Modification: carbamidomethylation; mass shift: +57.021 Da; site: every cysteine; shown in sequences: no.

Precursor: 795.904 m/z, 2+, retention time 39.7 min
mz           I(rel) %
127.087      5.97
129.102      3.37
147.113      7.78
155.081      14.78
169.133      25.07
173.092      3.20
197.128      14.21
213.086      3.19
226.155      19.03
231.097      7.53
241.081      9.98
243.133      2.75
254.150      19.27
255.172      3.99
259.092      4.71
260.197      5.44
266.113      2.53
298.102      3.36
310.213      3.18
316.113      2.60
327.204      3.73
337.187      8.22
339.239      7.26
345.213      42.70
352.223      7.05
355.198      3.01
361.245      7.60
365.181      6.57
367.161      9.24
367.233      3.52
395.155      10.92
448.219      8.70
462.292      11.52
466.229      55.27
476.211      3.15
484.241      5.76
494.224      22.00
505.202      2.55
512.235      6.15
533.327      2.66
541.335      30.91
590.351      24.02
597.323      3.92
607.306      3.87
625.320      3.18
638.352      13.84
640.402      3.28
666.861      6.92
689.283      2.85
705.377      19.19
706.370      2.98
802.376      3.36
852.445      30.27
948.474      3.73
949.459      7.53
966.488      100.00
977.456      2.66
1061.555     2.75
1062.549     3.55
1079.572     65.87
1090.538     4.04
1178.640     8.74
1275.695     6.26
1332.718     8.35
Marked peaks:
ion	m/z
y1 +K	147.113
y2 +L	260.197
y3 +T	361.245
y4 +T	462.292
y5 +A	533.327
y6 +G	590.351
y7 +D	705.377
y8 +F	852.445
y9 +N	966.488
y10 +I	1079.572
y11 +V	1178.640
y12 +P	1275.695
y12 2+	638.352
y13 +G	1332.718
y13 2+	666.861
b2 +EE	259.092
b3 +G	316.113
b5 +PV	512.235
b6 +I	625.320
y1-H2O	129.102
y9-H2O	948.474
y9-NH3	949.459
y10-H2O	1061.555
y10-NH3	1062.549
b2-H2O	241.081
b3-H2O	298.102
b4-H2O	395.155
b5-H2O	494.224
b6-H2O	607.306
a2	231.097
a5	484.241
a6	597.323
internal GP-CO	127.087
internal GP	155.081
internal PV-CO	169.133
internal AT	173.092
internal PV	197.128
internal GPV	254.150
internal PVI	310.213
internal VIN	327.204
internal GPVI	367.233
y7 isotope	706.370
Best match: EEGPVINFDGATTLK
Match confidence: 99%
Lower-ranked matches: none
Precursor neutral mass: 1589.793 Da | Order not shown by the fragments: none

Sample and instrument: Sample conditions: run type: standard; material: synthetic tryptic peptide pool. Mass spectrometer: Orbitrap Fusion ETD. Fragmentation method: HCD. Origin: chemical peptide synthesis.